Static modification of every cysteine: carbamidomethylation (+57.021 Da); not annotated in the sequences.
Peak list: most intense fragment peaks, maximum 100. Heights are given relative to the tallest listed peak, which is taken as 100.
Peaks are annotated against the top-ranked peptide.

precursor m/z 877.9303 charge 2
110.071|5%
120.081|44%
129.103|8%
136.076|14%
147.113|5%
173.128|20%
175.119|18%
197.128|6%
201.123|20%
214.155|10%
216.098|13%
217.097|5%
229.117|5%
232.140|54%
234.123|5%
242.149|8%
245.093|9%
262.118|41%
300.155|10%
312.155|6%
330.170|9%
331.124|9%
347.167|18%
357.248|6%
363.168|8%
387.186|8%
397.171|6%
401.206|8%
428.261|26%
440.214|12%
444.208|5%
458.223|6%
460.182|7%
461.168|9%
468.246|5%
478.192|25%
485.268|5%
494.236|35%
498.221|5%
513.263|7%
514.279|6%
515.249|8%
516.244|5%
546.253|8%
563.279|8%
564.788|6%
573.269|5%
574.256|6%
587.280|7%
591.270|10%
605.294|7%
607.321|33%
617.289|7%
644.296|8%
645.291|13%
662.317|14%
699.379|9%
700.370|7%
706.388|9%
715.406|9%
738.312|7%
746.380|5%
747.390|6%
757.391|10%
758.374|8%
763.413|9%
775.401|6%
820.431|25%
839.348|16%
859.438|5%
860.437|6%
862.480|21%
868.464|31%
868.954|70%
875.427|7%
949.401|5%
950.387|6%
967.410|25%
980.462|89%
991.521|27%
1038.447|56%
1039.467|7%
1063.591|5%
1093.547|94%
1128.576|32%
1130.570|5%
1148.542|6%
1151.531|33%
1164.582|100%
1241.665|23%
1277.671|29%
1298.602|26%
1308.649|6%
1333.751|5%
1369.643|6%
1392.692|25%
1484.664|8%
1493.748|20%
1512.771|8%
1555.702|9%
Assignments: y1 (175.119); y2 (232.140); y3 (347.167); y4 (494.236); y5 (607.321); y6 (706.388); y7 (820.431); y8 (980.462); y9 (1093.547); y10 (1164.582); y11 (1277.671); y12 (1392.692); y13 (1493.748); b2 (262.118); b3 (363.168); b4 (478.192); b6 (662.317); b7 (775.401); b10 (1148.542); b2-NH3 (245.093); b4-H2O (460.182); b4-NH3 (461.168); b5-H2O (573.269); b5-NH3 (574.256); b6-NH3 (645.291); b7-H2O (757.391); b7-NH3 (758.374); a2 (234.123); internal DL-CO (201.123); internal NT (216.098); internal DL (229.117); internal DLA (300.155); internal NTD (331.124); internal TDLA (401.206); internal NTDL (444.208); immonium F (120.081)
First choice: FNTDLALCNVIFDGR - 99%
PTMs: only the fixed ones | Molecular formula: C77H119N21O24S | Monoisotopic mass: 1753.8458 Da | Precursor error: +0.2 ppm | Intensity explained: 52% | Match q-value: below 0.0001 | Observed mass: 1753.846 Da

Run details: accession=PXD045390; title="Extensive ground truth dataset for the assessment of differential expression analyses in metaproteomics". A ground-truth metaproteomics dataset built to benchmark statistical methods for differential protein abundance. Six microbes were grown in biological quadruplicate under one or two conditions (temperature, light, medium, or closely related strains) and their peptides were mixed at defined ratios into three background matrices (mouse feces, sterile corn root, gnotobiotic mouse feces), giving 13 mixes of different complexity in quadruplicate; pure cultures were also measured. Cleaved with trypsin. Which instrument and fragmentation? Orbitrap Exploris 480 and HCD.